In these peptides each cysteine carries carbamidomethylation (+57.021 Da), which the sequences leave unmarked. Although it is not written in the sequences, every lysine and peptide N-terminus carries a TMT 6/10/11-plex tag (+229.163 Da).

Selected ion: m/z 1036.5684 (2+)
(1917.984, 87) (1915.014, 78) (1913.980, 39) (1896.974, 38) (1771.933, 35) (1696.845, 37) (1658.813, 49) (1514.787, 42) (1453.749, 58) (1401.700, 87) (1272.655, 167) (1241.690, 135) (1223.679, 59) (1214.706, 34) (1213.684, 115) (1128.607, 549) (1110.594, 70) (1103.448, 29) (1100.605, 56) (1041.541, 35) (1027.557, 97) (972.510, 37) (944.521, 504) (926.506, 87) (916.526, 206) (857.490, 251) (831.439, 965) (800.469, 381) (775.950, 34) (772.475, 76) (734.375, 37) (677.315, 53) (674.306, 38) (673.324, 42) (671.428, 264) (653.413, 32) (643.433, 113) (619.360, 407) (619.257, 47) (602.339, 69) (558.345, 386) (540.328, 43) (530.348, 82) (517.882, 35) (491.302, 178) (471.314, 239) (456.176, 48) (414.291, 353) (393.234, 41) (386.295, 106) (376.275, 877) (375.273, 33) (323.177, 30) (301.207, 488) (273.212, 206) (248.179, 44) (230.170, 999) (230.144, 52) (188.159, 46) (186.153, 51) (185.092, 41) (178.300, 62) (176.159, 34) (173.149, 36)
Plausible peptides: {"ALGSLEGSPSLPDQDK": "very high"}
Molecular formula: C84[13C]8H152N20[15N]2O31; Precursor mass error: +0.9 ppm; Intensity explained: 86%; Cleavages seen: 13 of 15; Taxon: Mus musculus; Neutral mass: 2071.122 Da; Residues whose order the peaks leave open: P9-S10, P12-D13
Labelled peaks:
(1917.984, 87)[?] (1915.014, 78)[?] (1913.980, 39)[?] (1896.974, 38)[?] (1771.933, 35)[y15] (1696.845, 37)[b15] (1658.813, 49)[?] (1514.787, 42)[y12] (1453.749, 58)[?] (1401.700, 87)[y11] (1272.655, 167)[y10] (1241.690, 135)[b11] (1223.679, 59)[b11-H2O] (1214.706, 34)[?] (1213.684, 115)[?] (1128.607, 549)[b10] (1110.594, 70)[b10-H2O] (1103.448, 29)[?] (1100.605, 56)[a10] (1041.541, 35)[?] (1027.557, 97)[p-H2O 2+] (972.510, 37)[?] (944.521, 504)[b8] (926.506, 87)[b8-H2O] (916.526, 206)[a8] (857.490, 251)[b7] (831.439, 965)[y5] (800.469, 381)[b6] (775.950, 34)[?] (772.475, 76)[a6] (734.375, 37)[?] (677.315, 53)[?] (674.306, 38)[?] (673.324, 42)[?] (671.428, 264)[b5] (653.413, 32)[b5-H2O] (643.433, 113)[a5] (619.360, 407)[y3] (619.257, 47)[?] (602.339, 69)[y3-NH3] (558.345, 386)[b4] (540.328, 43)[b4-H2O] (530.348, 82)[a4] (517.882, 35)[?] (491.302, 178)[y2] (471.314, 239)[b3] (456.176, 48)[?] (414.291, 353)[b2] (393.234, 41)[?] (386.295, 106)[a2] (376.275, 877)[y1] (375.273, 33)[?] (323.177, 30)[?] (301.207, 488)[b1] (273.212, 206)[a1] (248.179, 44)[?] (230.170, 999)[tag ion] (230.144, 52)[?] (188.159, 46)[?] (186.153, 51)[?] (185.092, 41)[internal SP] (178.300, 62)[?] (176.159, 34)[?] (173.149, 36)[?]

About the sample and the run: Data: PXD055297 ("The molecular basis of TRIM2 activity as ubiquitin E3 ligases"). Species listed for the study: Homo sapiens and Mus musculus. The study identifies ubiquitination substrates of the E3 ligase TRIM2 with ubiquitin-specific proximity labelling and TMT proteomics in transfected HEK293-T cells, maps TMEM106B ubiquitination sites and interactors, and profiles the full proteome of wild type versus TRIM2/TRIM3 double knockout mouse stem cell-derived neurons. The peptides result from digestion with trypsin. Fragmentation type: HCD.